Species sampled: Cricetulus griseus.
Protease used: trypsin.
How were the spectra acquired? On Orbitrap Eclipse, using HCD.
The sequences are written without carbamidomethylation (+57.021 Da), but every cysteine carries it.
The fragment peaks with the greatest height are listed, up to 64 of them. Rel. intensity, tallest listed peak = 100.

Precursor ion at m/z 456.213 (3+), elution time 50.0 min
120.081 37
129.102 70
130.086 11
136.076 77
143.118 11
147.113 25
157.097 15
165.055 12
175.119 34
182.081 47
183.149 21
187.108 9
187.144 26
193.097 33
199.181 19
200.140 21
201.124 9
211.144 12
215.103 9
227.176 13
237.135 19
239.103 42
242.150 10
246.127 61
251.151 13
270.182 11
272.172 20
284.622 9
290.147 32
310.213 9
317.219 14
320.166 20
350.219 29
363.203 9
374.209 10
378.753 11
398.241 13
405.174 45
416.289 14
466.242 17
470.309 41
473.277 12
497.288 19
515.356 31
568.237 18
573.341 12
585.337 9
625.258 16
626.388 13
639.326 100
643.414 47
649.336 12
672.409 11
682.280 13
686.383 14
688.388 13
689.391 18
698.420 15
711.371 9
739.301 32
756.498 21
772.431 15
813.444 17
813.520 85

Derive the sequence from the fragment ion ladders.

With a charge of 3+, the precursor at m/z 456.213 amounts to 1365.617 Da as a neutral molecule.

y series, C-terminal end first, starting from the mass of water plus a proton (19.018):
y1 175.119: +156.101 = R
y2 290.147: +115.028 = D
y3 405.174: +115.027 = D
y4 568.237: +163.063 = Y
y5 625.258: +57.021 = G
y6 682.280: +57.022 = G
y7 739.301: +57.021 = G
Subtracting the last y ion from MH+: 627.32 = a gap, not read here

b ladder, read from the N-terminal end, beginning with a proton (1.007):
b2 237.135: +236.128 = a gap that may be H + V (this step gives no order)
b3 350.219: +113.084 = L/I
b4 497.288: +147.069 = F

Between the cleavages of b 497.288 and y 739.301, by the precursor mass: 131.04 = M

Putting the steps together: {236.128}LFMGGGYDDR. This is not a full sequence. Mass does not tell L from I, so L stands for either.

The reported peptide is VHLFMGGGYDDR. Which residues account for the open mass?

The gap of 236.128 is VH, calculated 236.127.
Whole peptide: calculated 1365.614 Da, measured 1365.617.

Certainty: 0.99
What each peak is: 136.076: immonium Y | 405.174: y3 | 120.081: immonium F | 175.119: y1 | 290.147: y2 | 739.301: y7 | 350.219: b3 | 497.288: b4 | 237.135: b2 | 568.237: y4 | 625.258: y5 | 682.280: y6 | 284.622: y4^2+
Likely also present: VGLQVVAVK/2 at m/z 456.80, with 147.113: y1 | 157.097: b2 | 270.182: b3 | 317.219: y3 | 398.241: b4 | 416.289: y4 | 515.356: y5 | 643.414: y6 | 756.498: y7 | 813.520: y8